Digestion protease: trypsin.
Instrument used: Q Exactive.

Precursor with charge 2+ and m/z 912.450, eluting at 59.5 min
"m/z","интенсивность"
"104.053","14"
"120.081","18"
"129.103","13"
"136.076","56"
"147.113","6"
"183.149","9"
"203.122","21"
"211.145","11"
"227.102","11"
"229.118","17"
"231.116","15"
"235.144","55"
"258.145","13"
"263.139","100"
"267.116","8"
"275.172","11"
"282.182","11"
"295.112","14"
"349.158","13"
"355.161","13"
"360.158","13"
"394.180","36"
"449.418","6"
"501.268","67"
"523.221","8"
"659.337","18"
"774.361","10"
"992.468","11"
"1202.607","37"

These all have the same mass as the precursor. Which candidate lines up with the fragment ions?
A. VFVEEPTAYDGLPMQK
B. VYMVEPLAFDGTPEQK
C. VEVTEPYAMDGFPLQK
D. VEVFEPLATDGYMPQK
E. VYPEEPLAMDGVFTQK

Candidate B.

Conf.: confident, 99%
Assignments: 104.053 = M immonium, 120.081 = F immonium, 129.103 = y1-H2O, 136.076 = Y immonium, 147.113 = y1, 183.149 = PL-CO internal, 203.122 = MV-CO internal, 211.145 = PL internal, 227.102 = EP internal, 229.118 = VE internal, 231.116 = MV internal, 235.144 = a2, 258.145 = y2-NH3, 263.139 = b2, 267.116 = YM-CO internal, 275.172 = y2, 282.182 = PLA internal, 295.112 = YM internal, 355.161 = PEQ internal, 360.158 = MVE internal, 394.180 = b3, 501.268 = y4, 523.221 = YMVE internal, 659.337 = y6, 774.361 = y7, 992.468 = y9, 1202.607 = y11